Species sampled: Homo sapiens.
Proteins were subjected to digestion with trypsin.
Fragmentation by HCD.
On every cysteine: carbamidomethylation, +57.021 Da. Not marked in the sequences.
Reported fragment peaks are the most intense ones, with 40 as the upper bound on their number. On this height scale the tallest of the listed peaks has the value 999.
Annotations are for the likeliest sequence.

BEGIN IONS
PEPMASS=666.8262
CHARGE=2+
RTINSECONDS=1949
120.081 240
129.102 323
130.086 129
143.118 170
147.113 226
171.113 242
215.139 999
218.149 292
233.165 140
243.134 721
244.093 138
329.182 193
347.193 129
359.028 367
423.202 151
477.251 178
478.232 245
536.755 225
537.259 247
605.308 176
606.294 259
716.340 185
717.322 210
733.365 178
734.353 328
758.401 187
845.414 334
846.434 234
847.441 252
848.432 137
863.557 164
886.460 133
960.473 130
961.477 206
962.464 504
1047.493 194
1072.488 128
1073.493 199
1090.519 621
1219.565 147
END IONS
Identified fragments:
215.139 a2
243.134 b2
1090.519 y9
962.464 y8
734.353 y6
129.102 y1-H2O
218.149 y2
606.294 y5
847.441 y7
537.259 y9-H2O(2+) isotope
478.232 y4
147.113 y1
536.755 y9-H2O(2+)
717.322 y6-NH3
1073.493 y9-NH3
329.182 y3-H2O
1219.565 y10
244.093 internal-QD
130.086 y1-NH3
347.193 y3
Rank 1: LEQDLQQMQ(deam)AK
Confidence: fairly high
Could also be: LEQDLQQ(deam)MQAK, very low
These differ only in where the modification sits.
Modified residues: deamidation on Q9; Elemental formula: C55H93N15O21S; Precursor error: -1.0 ppm; Share of listed intensity explained: 62%; Bonds covered: 10 of 10; From protein: Nucleoprotein TPR (TPR, P12270); Organism: Homo sapiens; Residues whose order the peaks leave open: none